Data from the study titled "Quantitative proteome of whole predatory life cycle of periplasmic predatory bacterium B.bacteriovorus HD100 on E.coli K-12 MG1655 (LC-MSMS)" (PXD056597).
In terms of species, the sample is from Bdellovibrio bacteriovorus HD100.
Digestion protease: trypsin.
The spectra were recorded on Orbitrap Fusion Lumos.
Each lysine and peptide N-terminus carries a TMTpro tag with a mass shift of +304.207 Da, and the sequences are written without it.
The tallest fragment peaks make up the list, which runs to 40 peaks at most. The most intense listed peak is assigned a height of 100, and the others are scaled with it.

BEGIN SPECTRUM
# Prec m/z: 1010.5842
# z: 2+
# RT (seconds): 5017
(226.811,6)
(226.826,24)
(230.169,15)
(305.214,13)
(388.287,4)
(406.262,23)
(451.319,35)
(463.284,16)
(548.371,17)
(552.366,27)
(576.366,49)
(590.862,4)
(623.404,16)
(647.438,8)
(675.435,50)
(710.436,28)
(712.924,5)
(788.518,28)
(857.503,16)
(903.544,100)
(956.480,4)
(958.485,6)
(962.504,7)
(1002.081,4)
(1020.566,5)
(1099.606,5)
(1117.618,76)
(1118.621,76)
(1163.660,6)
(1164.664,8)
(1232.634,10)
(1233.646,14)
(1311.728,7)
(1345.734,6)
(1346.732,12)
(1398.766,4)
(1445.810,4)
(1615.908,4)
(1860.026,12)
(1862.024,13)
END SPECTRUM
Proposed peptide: TGLVLDPYFSATK (secure)
Modifications: only the fixed ones
Elemental formula: C82[13C]14H152N16[15N]4O26
Theoretical neutral mass: 2019.1538 Da
Precursor mass error: +0.0 ppm
Share of listed intensity explained: 79%
From protein: Glycerol kinase (glpK, Q6MJQ2)
Position in protein: 129-141
Stretches of unproven order: none
Peaks accounted for: 305.214 whole tag | 406.262 b1 | 451.319 y1 | 463.284 b2 | 548.371 a3 | 552.366 y2 | 576.366 b3 | 623.404 y3 | 647.438 a4 | 675.435 b4 | 710.436 y4 | 788.518 b5 | 857.503 y5 | 903.544 b6 | 1020.566 y6 | 1099.606 y7-H2O | 1117.618 y7 | 1118.621 y7 iso1 | 1163.660 b8 | 1164.664 b8 iso1 | 1345.734 y9